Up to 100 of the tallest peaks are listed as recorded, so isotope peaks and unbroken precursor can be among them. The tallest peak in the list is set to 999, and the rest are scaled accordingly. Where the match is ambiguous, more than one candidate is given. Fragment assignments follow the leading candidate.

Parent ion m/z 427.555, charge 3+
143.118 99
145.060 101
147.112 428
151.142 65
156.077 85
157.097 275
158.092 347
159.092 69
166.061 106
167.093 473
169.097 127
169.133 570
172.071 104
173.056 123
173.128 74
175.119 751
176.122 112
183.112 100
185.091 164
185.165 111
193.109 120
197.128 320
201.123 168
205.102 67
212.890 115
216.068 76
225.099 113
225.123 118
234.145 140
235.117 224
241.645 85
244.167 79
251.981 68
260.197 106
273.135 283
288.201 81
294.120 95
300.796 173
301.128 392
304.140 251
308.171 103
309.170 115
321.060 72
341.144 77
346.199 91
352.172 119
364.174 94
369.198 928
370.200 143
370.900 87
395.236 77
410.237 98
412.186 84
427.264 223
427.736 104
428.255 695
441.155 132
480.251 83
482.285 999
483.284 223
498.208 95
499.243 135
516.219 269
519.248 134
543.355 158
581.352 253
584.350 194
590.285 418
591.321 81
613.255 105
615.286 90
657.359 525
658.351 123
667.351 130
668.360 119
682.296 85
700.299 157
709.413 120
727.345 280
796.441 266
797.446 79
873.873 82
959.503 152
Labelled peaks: 175.119 -> y1 +R, 369.198 -> y2 +H(cam), 482.285 -> y3 +I, 241.645 -> y3 2+, 581.352 -> y4 +V, 709.413 -> y5 +Q, 796.441 -> y6 +S, 959.503 -> y7 +Y, 480.251 -> y7 2+, 185.091 -> b2 +SP, 700.299 -> b6, 158.092 -> y1-NH3, 352.172 -> y2-NH3, 304.140 -> b3-H2O, 682.296 -> b6-H2O, 157.097 -> a2, 516.219 -> internal HYSQ, 176.122 -> y1 isotope, 370.200 -> y2 isotope, 483.284 -> y3 isotope, 797.446 -> y6 isotope
Top candidate: SPHYSQVIH(cam)R
Confidence in the match: 90%
Share of listed intensity explained: 37% | Bond coverage: 8 of 9 | Protein: Methanethiol oxidase (Selenbp1, Q8VIF7) | Neutral mass: 1279.643 Da

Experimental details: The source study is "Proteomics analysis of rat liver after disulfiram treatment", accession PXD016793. Organism(s): Rattus norvegicus. Sample details: strain: Sprague-Dawley; material: liver; treatment: none (standard diet alone); dose: 0 mg/kg body weight; medium: standard diet; time: 12 weeks. Protease: trypsin. MS2 spectra: HCD, acquired on Q Exactive.